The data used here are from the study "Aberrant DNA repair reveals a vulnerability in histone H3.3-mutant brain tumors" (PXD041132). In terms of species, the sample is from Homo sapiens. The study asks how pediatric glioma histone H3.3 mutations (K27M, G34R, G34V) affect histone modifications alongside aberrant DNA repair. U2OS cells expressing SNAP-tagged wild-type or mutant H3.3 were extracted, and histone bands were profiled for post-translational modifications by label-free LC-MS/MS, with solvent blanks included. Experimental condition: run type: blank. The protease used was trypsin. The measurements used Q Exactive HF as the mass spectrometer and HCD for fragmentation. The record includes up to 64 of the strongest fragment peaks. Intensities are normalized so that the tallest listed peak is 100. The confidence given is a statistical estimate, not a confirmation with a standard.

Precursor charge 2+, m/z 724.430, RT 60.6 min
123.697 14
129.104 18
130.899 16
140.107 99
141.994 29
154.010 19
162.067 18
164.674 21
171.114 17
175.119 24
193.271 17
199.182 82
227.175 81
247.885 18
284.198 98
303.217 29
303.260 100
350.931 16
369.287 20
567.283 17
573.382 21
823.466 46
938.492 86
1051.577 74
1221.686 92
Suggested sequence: ILGLLDAYLK(lac)TR
Estimated confidence: likely, 75%
Next best: none
Interpreted peaks:
123.697 14 none
129.104 18 none
130.899 16 none
140.107 99 none
141.994 29 none
154.010 19 none
162.067 18 none
164.674 21 none
171.114 17 internal LG
175.119 24 y1
193.271 17 none
199.182 82 a2
227.175 81 b2
247.885 18 none
284.198 98 b3
303.217 29 none
303.260 100 none
350.931 16 none
369.287 20 none
567.283 17 none
573.382 21 none
823.466 46 y6
938.492 86 y7
1051.577 74 y8
1221.686 92 y10